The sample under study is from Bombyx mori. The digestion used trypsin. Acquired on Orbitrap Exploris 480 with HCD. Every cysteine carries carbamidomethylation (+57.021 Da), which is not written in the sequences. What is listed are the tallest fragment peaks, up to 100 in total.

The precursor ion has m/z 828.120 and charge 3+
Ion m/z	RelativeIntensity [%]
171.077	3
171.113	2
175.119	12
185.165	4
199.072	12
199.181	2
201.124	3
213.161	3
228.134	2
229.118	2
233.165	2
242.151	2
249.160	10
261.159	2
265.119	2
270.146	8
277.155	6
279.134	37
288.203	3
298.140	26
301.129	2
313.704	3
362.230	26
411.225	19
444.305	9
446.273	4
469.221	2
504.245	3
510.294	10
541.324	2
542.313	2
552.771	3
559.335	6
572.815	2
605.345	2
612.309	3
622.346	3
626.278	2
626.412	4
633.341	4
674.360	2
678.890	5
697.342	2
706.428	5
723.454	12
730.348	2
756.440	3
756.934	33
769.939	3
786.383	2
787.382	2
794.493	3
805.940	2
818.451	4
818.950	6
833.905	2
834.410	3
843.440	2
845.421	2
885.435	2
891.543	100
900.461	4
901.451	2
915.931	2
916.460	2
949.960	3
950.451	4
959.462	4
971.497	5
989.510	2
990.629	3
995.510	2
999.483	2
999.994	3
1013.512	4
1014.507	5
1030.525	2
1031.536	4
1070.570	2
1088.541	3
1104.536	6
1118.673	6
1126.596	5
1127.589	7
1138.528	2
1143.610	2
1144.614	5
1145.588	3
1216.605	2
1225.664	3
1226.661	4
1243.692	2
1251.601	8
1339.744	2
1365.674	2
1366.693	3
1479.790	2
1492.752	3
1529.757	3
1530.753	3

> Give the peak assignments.
y1 at 175.119, y2 at 288.203, y5^2 at 313.704, y6 at 723.454, y6^2 at 362.230, y7 at 794.493, y8 at 891.543, y8^2 at 446.273, y11 at 1118.673, b2 at 277.155, b9 at 989.510, b10 at 1104.536, b10^2 at 552.771, b11 at 1251.601, b14 at 1492.752, y6-NH3 at 706.428, b5-H2O at 504.245, b8-H2O at 843.440, b9-H2O at 971.497, a2 at 249.160, int GAV at 228.134, int IGA at 242.151

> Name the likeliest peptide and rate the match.
1. IYTGSPNKQDFIGAVPAPPQLLR	99%

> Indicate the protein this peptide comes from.
Strictosidine synthase conserved region domain-containing protein (A0A8R2APC6), residues 395 to 417.

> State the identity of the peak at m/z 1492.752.
m/z 1492.752 represents b14, namely the first 14 residues (IYTGSPNKQDFIGA), charge 1+.

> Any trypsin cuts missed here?
The number of missed sites is 1: after K8.